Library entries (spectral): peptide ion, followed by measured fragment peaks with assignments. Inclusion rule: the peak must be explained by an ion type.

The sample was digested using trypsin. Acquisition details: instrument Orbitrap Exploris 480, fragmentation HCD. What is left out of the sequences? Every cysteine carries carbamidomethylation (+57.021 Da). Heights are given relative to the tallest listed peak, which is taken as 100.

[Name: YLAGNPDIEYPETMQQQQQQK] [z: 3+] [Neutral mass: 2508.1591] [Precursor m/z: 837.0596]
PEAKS
129.102|12.1% y1-H2O;130.086|11.1% y1-NH3;136.076|100.0% imm Y;147.113|19.0% y1;
199.108|13.0% int PE-CO;213.087|15.8% int PD;227.103|29.7% int PE;243.110|6.3% int AGN;
249.160|38.2% a2;257.125|14.2% int QQ;257.161|7.1% y2-H2O;258.145|13.8% y2-NH3;
275.172|10.9% y2;277.155|24.2% b2;310.140|20.5% int PET-H2O;326.171|10.3% int PDI;
328.151|19.7% int PET;385.223|10.2% y3-H2O;386.203|12.6% y3-NH3;403.229|12.0% y3;
455.217|17.2% int PDIE;502.230|10.0% b5-NH3;513.279|6.8% y4-H2O;514.262|12.2% y4-NH3;
519.257|16.6% b5;531.290|18.9% y4;587.250|8.7% int PETMQ;618.277|19.5% int PDIEY;
642.321|13.6% y5-NH3;659.348|24.8% y5;678.322|6.6% y11-H2O^2;678.819|14.0% y11-NH3^2;
687.328|28.0% y11^2;715.310|8.7% int PETMQQ;731.337|15.6% b7;768.859|8.1% y12^2;
770.381|17.3% y6-NH3;787.407|31.2% y6;827.399|7.0% b8-NH3;881.414|6.1% y14-NH3^2;
898.440|23.0% y7-NH3;915.465|33.8% y7;956.438|11.6% b9-NH3;973.463|29.8% b9;
1046.505|20.5% y8;1119.500|10.6% b10-NH3;1130.529|8.0% y9-NH3;1136.527|25.4% b10;
1147.554|26.3% y9;1276.599|9.3% y10;1355.639|7.1% y11-H2O;1356.624|12.6% y11-NH3;
1373.650|41.1% y11;1536.713|6.5% y12
Probability correct: 99%

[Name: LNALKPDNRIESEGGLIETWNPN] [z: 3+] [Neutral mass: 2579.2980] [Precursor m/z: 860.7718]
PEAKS
133.060|6.0% y1;159.091|18.4% imm W;212.103|3.8% y2-H2O;213.087|9.1% y2-NH3;
228.134|8.9% b2;230.113|100.0% y2;299.171|30.2% b3;301.129|2.5% int WN;
326.145|3.3% y3-H2O;327.129|3.1% y3-NH3;331.124|3.7% int SEGG;344.156|8.5% y3;
384.260|5.0% a4;402.177|3.3% int TWN;412.255|6.2% b4;752.430|2.6% b7;
797.911|5.5% b15^2;854.454|15.4% b16^2;856.387|5.9% y7-NH3;910.995|8.7% b17^2;
975.516|9.7% b18^2;1017.035|9.2% b19-H2O^2;1026.038|9.1% b19^2;1167.097|3.3% b21-H2O^2;
1176.101|9.3% b21^2;1811.855|6.7% y16-NH3
Probability correct: 99%

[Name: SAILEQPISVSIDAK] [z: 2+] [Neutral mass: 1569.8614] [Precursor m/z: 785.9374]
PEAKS
129.102|4.8% y1-H2O;131.081|4.2% a2;147.113|3.6% y1;159.076|8.7% b2;
199.180|6.8% int IL-CO;215.139|4.2% int LE-CO;218.150|6.9% y2;226.118|3.3% int QP;
227.175|6.7% int IL;240.098|3.1% int EQ-H2O;243.134|12.7% int LE;254.150|3.0% b3-H2O;
258.108|5.0% int EQ;272.160|56.7% b3;280.165|2.7% int PIS-H2O;298.176|2.3% int PIS;
333.176|7.2% y3;356.218|3.4% int ILE;357.248|3.1% a4;367.233|2.7% b4-H2O;
371.192|9.5% int LEQ;385.244|13.9% b4;446.260|3.7% y4;465.269|2.8% y9^2;
484.275|3.7% int ILEQ;486.291|4.2% a5;496.276|3.9% b5-H2O;514.286|8.5% b5;
520.292|6.0% y10-H2O^2;533.292|19.9% y5;632.360|7.3% y6;642.345|3.2% b6;
719.392|19.1% y7;832.475|4.4% y8;911.516|3.6% y9-H2O;929.528|100.0% y9;
1039.577|7.3% y10-H2O;1040.561|23.1% y10-NH3;1057.587|15.4% y10;1168.619|5.0% y11-H2O;
1186.628|26.4% y11;1299.712|15.4% y12
Probability correct: 99%